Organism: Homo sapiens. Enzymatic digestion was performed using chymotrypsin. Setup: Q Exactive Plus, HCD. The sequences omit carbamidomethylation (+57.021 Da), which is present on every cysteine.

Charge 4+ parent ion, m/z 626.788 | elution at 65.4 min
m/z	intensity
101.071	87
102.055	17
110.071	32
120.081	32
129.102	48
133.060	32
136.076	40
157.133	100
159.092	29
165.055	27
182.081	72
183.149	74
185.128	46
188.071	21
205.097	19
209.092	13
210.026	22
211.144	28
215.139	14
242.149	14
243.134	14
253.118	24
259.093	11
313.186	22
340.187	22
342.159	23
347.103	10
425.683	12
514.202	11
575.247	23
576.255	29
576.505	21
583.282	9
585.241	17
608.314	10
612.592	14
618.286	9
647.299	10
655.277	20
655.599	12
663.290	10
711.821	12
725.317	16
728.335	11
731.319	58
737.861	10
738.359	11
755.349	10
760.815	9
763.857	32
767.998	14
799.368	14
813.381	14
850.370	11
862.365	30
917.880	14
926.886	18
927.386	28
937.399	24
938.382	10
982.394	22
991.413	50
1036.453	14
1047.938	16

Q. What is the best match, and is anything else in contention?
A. ALQPLEEGEDEEKVSHQAGDHW
Conf.: 0.99

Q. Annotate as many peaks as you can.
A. 205.10 (y1+), 342.16 (y2+), 514.20 (y4+), 585.24 (y5+), 425.68 (y7++), 937.40 (y8+), 1036.45 (y9+), 647.30 (y11++), 711.82 (y12++), 862.37 (y15++), 575.25 (y15+++), 926.89 (y16++), 991.41 (y17++), 1047.94 (y18++), 731.32 (y19+++), 185.13 (b2+), 313.19 (b3+), 760.82 (y13-NH3++), 917.88 (y16-H2O++), 982.39 (y17-H2O++), 157.13 (a2+), 183.15 (int PL-CO), 211.14 (int PL), 215.14 (int LE-CO), 242.15 (int LQ), 243.13 (int LE), 259.09 (int EE), 340.19 (int PLE), 101.07 (Imm-Q), 102.06 (Imm-E), 110.07 (Imm-H), 159.09 (Imm-W), 927.39 (y16++ M+1)

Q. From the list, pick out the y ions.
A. y1, y2, y4, y5, y7, y8, y9, y11, y12, y15, y16, y17, y18 and y19.

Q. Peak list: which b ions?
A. b2 and b3.

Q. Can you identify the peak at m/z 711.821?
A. Identity of m/z 711.821: y12++ - the last 12 residues (EEKVSHQAGDHW), charge 2+.